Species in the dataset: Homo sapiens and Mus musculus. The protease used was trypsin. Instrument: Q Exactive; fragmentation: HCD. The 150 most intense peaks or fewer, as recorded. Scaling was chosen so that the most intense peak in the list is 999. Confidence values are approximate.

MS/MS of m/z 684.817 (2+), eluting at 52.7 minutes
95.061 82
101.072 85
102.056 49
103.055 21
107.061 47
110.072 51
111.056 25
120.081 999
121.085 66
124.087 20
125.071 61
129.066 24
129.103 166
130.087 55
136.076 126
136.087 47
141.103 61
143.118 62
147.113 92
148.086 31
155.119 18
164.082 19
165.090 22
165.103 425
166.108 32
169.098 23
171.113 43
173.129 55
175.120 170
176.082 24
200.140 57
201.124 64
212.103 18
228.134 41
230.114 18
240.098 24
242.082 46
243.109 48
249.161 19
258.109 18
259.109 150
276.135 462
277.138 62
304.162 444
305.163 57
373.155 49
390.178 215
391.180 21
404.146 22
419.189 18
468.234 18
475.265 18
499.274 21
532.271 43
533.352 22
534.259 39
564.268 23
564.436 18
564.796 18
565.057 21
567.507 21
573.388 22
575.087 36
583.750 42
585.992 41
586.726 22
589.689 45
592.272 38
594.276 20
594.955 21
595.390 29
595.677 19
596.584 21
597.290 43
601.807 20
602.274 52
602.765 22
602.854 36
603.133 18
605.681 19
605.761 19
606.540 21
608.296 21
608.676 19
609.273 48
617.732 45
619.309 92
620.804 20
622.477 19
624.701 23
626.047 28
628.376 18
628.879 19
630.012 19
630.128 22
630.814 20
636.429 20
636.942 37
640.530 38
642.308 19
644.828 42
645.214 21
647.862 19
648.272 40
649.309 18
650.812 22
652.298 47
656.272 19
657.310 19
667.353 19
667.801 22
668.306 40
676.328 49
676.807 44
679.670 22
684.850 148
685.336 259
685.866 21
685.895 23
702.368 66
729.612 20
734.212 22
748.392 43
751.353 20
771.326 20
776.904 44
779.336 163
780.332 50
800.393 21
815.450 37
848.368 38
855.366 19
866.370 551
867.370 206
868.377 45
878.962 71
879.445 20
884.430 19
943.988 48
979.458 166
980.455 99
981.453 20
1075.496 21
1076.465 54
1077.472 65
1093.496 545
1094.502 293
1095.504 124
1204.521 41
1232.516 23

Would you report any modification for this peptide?
Yes, specifically carbamidomethylation on C6.

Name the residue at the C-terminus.
Residue: arginine (R).

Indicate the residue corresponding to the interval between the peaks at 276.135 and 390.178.
The interval measures 114.043 and matches asparagine (N), residue mass 114.043.

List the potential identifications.
FQNLSC[+57.0215]SLDER, probability 99%

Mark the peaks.
ion	m/z
imm. Q	101.072
imm. E	102.056
imm. F	120.081
imm. F isotope	121.085
int LS-CO	173.129
y1+	175.120
int NL-CO	200.140
int LS	201.124
int NL	228.134
int QN	243.109
b2-NH3+	259.109
b2+	276.135
b2+ isotope	277.138
y2+	304.162
y2+ isotope	305.163
b3-NH3+	373.155
b3+	390.178
b3+ isotope	391.180
y3+	419.189
y4+	532.271
y5-NH3+	602.274
y10-NH3++	602.765
y5+	619.309
y6+	779.336
y6+ isotope	780.332
y7+	866.370
y7+ isotope	867.370
y7+ 2nd isotope	868.377
y8+	979.458
y8+ isotope	980.455
y8+ 2nd isotope	981.453
y9-H2O+	1075.496
y9-NH3+	1076.465
y9-NH3+ isotope	1077.472
y9+	1093.496
y9+ isotope	1094.502
y9+ 2nd isotope	1095.504
y10-NH3+	1204.521